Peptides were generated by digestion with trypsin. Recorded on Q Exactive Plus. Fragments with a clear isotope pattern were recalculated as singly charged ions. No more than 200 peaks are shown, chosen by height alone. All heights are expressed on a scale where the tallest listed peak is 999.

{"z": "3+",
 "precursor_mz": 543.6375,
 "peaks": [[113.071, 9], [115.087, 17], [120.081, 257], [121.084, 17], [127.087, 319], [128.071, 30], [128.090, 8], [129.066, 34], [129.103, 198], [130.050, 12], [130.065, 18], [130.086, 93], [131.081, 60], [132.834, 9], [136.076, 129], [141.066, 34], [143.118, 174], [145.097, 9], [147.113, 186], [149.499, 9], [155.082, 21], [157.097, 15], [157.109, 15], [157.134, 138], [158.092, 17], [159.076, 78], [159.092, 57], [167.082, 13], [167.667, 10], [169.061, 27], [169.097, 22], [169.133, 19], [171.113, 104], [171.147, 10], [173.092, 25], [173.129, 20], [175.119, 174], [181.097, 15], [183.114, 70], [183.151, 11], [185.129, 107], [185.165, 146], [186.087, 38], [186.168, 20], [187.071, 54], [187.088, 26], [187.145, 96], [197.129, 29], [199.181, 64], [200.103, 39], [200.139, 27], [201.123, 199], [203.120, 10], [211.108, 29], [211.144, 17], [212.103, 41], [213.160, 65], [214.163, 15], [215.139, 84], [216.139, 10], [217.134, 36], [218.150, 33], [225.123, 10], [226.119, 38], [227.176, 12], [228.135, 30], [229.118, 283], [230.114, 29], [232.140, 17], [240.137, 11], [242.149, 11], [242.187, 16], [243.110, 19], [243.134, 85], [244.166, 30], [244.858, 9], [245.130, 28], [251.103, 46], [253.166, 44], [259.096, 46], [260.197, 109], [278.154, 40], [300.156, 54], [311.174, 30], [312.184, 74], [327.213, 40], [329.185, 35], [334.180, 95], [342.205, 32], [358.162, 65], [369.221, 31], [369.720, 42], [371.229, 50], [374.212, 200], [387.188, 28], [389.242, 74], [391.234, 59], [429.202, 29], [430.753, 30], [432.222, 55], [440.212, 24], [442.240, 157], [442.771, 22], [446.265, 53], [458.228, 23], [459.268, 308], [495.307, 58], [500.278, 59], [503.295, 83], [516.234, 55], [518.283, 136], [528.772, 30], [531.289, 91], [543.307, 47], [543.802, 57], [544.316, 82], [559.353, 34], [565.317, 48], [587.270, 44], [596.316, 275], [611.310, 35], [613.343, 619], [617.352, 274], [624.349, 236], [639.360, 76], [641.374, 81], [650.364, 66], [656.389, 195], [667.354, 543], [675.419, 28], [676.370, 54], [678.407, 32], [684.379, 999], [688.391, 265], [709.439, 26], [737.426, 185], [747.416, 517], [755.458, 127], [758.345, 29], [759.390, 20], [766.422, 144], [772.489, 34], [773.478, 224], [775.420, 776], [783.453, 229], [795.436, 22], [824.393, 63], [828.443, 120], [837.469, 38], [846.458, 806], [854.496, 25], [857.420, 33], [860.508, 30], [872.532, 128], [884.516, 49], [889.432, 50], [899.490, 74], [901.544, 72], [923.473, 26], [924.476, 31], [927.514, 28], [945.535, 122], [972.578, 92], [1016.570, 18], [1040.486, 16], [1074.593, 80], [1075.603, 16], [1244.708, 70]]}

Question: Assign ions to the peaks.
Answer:
147.113 y1
260.197 y2
389.242 y3
518.283 y4
617.352 y5
688.391 y6
775.420 y7
846.458 y8
945.535 y9
1016.570 y10
327.213 b3
442.240 b4
613.343 b5
684.379 b6
783.453 b7
129.103 y1-H2O
130.086 y1-NH3
242.187 y2-H2O
371.229 y3-H2O
500.278 y4-H2O
828.443 y8-H2O
927.514 y9-H2O
596.316 b5-NH3
667.354 b6-NH3
334.180 b6-NH3²⁺
766.422 b7-NH3
656.389 a6
755.458 a7
131.081 int. AS-CO
141.066 int. AS-H2O
143.118 int. GI-CO
159.076 int. AS
171.113 int. GI
201.123 int. ID-CO
212.103 int. ASA-H2O
215.139 int. EL-CO
225.123 int. EL-H2O
229.118 int. ID
230.114 int. ASA
242.149 int. AVA
243.134 int. EL
300.156 int. AVE
329.185 int. AVAS
358.162 int. VEE
387.188 int. SAVE
429.202 int. AVEE

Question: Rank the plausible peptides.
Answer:
* RGIDK[+43.0058]AVASAVEELK (confidence 90%)

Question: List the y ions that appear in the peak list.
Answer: y1, y2, y3, y4, y5, y6, y7, y8, y9 and y10.

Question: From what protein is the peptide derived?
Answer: Chaperonin GroEL (groL, A0A3R9B5F7), residues 118 to 132; number of other genes with the same peptide: 3.

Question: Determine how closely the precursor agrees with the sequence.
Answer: Referenced to the computed m/z of 543.6371, the error is +0.8 ppm.

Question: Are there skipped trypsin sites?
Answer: The count is 1, after R1.